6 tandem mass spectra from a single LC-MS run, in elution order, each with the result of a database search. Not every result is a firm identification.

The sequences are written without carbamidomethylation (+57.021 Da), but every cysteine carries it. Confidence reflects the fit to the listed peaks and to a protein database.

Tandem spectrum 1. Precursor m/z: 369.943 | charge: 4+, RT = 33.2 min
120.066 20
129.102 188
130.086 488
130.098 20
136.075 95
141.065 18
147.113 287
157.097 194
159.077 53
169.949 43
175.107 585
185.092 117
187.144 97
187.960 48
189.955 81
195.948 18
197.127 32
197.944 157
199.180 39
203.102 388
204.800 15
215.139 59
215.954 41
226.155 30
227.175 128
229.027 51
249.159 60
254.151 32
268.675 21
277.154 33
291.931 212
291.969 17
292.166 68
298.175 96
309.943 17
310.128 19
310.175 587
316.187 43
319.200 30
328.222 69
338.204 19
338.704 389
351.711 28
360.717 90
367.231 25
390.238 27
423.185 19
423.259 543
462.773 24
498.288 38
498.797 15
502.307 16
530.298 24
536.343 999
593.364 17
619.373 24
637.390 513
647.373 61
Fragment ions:
- 147.113: y1 +K
- 310.175: y2 +Y
- 423.259: y3 +L
- 536.343: y4 +L
- 268.675: y4^2
- 637.390: y5 +T
- 319.200: y5^2
- 129.102: y1-18
- 130.086: y1-17
- 292.166: y2-18
- 187.144: TL-28 internal
- 197.127: TL-18 internal
- 199.180: LL-28 internal
- 215.139: TL internal
- 227.175: LL internal
- 249.159: LY-28 internal
- 277.154: LY internal
- 328.222: TLL internal
- 390.238: LLY internal
- 136.075: immonium Y
What it could be: {"VQGDYFETLLYK picked at isotope +1": 0.85}
Calculated monoisotopic mass: 1474.7344 Da
Explained intensity: 58%
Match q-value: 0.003
Taxon: Homo sapiens
Observed mass: 1475.743 Da (M+1 peak)

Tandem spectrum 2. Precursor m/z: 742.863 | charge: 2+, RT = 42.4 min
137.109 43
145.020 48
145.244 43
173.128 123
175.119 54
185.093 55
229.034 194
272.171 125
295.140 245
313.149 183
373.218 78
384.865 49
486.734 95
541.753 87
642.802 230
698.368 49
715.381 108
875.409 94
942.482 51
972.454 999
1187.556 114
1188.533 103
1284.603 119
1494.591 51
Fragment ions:
- 175.119: y1 +R
- 272.171: y2 +P
- 373.218: y3 +T
- 715.381: y6 +NEV
- 875.409: y7 +C
- 972.454: y8 +P
- 486.734: y8^2
- 1187.556: y10 +SQ
- 1284.603: y11 +P
- 642.802: y11^2
- 541.753: y9-18^2
- 173.128: a2
- 185.093: PS internal
- 295.140: PSQ-18 internal
- 313.149: PSQ internal
What it could be: {"SLPSQPCNEVTPR": 0.99}
Calculated monoisotopic mass: 1483.7089 Da
Explained intensity: 81%
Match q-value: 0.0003
Taxon: Homo sapiens
Observed mass: 1483.711 Da

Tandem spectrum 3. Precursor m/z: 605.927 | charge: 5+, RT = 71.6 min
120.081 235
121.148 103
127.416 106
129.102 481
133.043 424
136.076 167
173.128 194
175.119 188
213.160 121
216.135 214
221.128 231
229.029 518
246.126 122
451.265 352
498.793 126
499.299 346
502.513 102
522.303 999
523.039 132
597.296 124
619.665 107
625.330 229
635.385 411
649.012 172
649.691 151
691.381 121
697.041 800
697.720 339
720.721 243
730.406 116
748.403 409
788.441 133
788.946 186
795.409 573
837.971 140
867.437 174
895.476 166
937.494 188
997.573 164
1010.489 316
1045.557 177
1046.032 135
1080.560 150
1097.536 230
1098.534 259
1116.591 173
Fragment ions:
- 175.119: y1 +R
- 451.265: y3 +YI
- 522.303: y4 +A
- 635.385: y5 +I
- 795.409: y6 +C
- 937.494: y8 +AA
- 867.437: y23^3
- 216.135: b2 +SK
- 788.441: b14^2
- 837.971: b15^2 +V
- 697.041: b19^3
- 1080.560: b20^2 +A
- 720.721: b20^3
- 748.403: b7-17
- 213.160: VI internal
- 133.043: immonium C(cam)
- 136.076: immonium Y
- 788.946: b14^2+i
What it could be: {"SKPIHTTILNPHVHVIGEDAACIAYIR": 0.90}
Calculated monoisotopic mass: 3024.5967 Da
Explained intensity: 51%
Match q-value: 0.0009
Observed mass: 3024.599 Da

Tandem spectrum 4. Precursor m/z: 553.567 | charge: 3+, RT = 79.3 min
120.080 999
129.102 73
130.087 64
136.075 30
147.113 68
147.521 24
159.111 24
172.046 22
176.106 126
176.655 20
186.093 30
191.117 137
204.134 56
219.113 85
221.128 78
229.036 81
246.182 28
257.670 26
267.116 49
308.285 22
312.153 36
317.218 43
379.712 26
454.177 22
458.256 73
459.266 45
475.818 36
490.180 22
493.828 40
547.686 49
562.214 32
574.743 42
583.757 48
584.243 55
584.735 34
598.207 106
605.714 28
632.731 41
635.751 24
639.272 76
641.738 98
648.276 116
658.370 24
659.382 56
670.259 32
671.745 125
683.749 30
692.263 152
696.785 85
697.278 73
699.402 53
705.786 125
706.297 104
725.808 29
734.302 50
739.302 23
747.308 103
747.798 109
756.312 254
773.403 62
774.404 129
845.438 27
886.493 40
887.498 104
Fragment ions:
- 147.113: y1 +K
- 204.134: y2 +G
- 317.218: y3 +I
- 159.111: y3^2
- 583.757: y9^2
- 648.276: y10^2 +E
- 705.786: y11^2 +D
- 756.312: y12^2 +T
- 129.102: y1-18
- 130.087: y1-17
- 574.743: y9-18^2
- 639.272: y10-18^2
- 696.785: y11-18^2
- 697.278: y11-17^2
- 747.308: y12-18^2
- 747.798: y12-17^2
- 221.128: a2
- 120.080: immonium F
- 136.075: immonium Y
What it could be: {"FTDEYQLYEDIGK + a calcium ion in place of two protons (+37.947 Da) (site open)": 0.90}
Taxon: Homo sapiens
Observed mass: 1657.679 Da

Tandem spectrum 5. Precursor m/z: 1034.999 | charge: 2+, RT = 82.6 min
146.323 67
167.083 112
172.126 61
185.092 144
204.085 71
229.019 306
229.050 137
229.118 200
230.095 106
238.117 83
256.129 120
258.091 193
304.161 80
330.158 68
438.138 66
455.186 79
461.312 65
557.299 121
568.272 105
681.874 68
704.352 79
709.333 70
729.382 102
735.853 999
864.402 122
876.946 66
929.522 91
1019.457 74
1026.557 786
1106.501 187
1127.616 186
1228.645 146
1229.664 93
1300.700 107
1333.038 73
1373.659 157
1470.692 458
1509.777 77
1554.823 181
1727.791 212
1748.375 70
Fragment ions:
- 304.161: y2 +ER
- 704.352: y6
- 1019.457: y9 +EAD
- 1106.501: y10 +S
- 1373.659: y13 +PAV
- 1470.692: y14 +P
- 735.853: y14^2
- 1727.791: y16 +PC
- 864.402: y16^2
- 229.118: b2 +VE
What it could be: {"VEIPCPPAVSEADLATDER": 0.90}
Calculated monoisotopic mass: 2067.9783 Da
Explained intensity: 39%
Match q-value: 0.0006
Taxon: Homo sapiens
Observed mass: 2067.983 Da

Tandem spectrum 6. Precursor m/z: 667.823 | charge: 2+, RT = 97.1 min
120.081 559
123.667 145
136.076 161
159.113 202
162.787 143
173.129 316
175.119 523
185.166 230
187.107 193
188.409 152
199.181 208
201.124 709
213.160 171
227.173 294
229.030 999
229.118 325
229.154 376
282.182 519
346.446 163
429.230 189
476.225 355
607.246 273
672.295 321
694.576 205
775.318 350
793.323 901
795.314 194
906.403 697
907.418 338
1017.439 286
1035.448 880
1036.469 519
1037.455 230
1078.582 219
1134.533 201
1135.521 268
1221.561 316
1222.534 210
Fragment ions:
- 175.119: y1 +R
- 476.225: y3 +WD
- 793.323: y5 +W[+15.9949]D
- 906.403: y6 +I
- 1035.448: y7 +E
- 1134.533: y8 +V
- 1221.561: y9 +S
- 201.124: b2 +LS
- 429.230: b4 +VE
- 775.318: y5-18
- 1017.439: y7-18
- 282.182: b3-18
- 173.129: a2
- 159.113: SV-28 internal
- 187.107: SV internal
- 229.118: VE internal
What it could be: {"LSVEIW[+15.9949]DWDR": 0.35, "LSVEIWDW[+15.9949]DR": 0.15}
Same sequence; the site is what is uncertain.
Observed mass: 1333.631 Da

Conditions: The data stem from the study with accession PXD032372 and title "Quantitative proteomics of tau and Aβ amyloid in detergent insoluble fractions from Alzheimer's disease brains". organism=Homo sapiens. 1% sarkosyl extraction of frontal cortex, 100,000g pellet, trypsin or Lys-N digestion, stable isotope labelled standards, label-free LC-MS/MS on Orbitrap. Recorded for this sample: material: frontal cortex; clinical group: Alzheimer's disease. Proteins were subjected to digestion with trypsin. Fragment spectra were generated by HCD and measured on Orbitrap Eclipse.